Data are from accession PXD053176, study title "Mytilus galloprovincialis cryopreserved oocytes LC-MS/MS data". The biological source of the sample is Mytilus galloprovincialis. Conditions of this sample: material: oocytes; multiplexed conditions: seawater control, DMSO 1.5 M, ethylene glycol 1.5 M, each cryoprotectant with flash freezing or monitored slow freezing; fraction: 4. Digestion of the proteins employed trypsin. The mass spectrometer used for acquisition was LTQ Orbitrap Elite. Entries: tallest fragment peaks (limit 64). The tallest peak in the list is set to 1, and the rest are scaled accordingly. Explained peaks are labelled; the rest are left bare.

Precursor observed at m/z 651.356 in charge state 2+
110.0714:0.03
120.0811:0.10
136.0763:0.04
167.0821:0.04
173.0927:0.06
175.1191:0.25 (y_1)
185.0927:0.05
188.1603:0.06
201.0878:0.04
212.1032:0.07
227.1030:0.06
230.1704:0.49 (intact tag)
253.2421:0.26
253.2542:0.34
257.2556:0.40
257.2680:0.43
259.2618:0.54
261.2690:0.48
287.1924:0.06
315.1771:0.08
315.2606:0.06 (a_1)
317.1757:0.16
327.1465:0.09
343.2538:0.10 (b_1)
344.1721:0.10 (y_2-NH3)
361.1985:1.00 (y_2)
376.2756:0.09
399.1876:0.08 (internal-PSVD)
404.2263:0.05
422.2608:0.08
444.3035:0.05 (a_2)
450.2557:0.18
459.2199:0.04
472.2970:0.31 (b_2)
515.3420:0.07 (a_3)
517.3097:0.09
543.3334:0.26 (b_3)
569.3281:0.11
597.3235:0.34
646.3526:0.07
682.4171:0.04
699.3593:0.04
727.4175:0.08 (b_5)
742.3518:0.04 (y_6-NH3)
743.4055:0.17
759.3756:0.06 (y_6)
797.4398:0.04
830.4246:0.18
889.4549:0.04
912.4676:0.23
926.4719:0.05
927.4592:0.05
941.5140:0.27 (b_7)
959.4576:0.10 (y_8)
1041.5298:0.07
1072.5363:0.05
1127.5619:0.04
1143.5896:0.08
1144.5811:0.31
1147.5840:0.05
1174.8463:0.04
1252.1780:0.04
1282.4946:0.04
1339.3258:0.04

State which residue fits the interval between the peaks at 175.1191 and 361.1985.
Between the peaks lies a gap of 186.0794, matching tryptophan (W), for which the residue mass is 186.0793.

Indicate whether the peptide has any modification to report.
Yes. Modification entry: a TMT 6/10/11-plex tag on the N-terminus.

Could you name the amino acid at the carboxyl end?
It is arginine (R).

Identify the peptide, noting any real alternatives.
[TMT6plex]-LEAPSVDWR, probability 99%